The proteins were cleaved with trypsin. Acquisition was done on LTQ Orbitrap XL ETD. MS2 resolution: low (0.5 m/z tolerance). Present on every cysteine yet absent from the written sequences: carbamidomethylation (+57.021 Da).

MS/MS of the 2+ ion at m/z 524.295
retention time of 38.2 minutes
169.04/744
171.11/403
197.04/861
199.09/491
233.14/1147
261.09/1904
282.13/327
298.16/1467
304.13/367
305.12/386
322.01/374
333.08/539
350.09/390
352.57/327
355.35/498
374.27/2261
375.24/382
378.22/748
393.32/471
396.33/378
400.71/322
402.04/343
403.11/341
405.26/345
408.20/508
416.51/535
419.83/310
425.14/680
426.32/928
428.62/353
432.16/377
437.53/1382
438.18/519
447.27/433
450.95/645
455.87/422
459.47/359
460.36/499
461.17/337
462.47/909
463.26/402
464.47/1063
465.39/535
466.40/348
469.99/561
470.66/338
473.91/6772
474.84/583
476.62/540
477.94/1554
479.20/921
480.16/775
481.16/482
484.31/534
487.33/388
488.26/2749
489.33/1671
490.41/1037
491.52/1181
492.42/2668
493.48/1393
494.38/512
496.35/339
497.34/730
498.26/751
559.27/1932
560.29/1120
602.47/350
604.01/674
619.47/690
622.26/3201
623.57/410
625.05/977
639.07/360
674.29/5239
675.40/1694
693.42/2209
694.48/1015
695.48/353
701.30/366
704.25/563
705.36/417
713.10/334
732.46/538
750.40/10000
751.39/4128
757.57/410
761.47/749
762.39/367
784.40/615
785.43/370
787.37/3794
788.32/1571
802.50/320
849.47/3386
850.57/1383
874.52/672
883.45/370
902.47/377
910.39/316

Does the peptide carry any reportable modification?
Negative.

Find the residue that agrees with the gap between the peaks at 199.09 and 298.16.
Gap 99.07: valine (V), residue mass 99.07.

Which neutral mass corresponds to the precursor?
Taking the proton mass 1.00728 off the m/z and then multiplying by 2 gives 1046.575 Da.

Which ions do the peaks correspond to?
a2 at 171.11, b2 at 199.09, y5++ at 261.09, b3 at 298.16, y3 at 393.32, b5-H2O at 408.20, b5 at 426.32, y4-NH3 at 447.27, y10++ at 473.91, y6 at 622.26, y7 at 693.42, y7 M+1 at 694.48, y8-H2O at 732.46, y8 at 750.40, y8 M+1 at 751.39, b9-H2O at 784.40, b9-H2O M+1 at 785.43, y9 at 849.47, y9 M+1 at 850.57, b10-H2O at 883.45

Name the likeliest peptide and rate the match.
TPVGATGAFVK (confident)

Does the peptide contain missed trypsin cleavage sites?
No.

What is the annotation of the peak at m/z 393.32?
That peak, m/z 393.32, is y3: the last 3 residues (FVK), charge 1+.

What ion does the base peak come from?
m/z 750.40 represents y8, namely the last 8 residues (GATGAFVK), charge 1+.